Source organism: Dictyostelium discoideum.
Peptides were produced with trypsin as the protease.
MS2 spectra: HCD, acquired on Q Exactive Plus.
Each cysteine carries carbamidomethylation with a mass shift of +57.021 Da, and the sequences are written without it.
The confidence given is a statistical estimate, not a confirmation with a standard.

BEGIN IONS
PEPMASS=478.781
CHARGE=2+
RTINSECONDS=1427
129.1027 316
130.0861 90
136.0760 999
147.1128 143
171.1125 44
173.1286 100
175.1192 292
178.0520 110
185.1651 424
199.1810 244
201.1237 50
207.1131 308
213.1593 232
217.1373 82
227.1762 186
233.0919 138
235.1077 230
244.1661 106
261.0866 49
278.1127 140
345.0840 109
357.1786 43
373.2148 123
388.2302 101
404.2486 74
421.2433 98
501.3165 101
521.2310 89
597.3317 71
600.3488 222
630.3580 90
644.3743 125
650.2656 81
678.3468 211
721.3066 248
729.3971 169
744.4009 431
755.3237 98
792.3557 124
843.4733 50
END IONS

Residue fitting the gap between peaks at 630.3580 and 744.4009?
Delta = 114.0429; match: asparagine (N) (residue mass 114.0429).

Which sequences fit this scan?
LVNEIVNR - 0.99

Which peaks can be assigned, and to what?
y6 = 744.4009, a2 = 185.1651, y1 = 175.1192, b2 = 213.1593, y3 = 388.2302, y4 = 501.3165, y5 = 630.3580, y7 = 843.4733, NEI internal = 357.1786

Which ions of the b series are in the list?
b2.

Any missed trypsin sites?
No, none.

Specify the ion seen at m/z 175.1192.
Ion: y1. m/z: 175.1192. Corresponds to the last residue (R), charge 1+.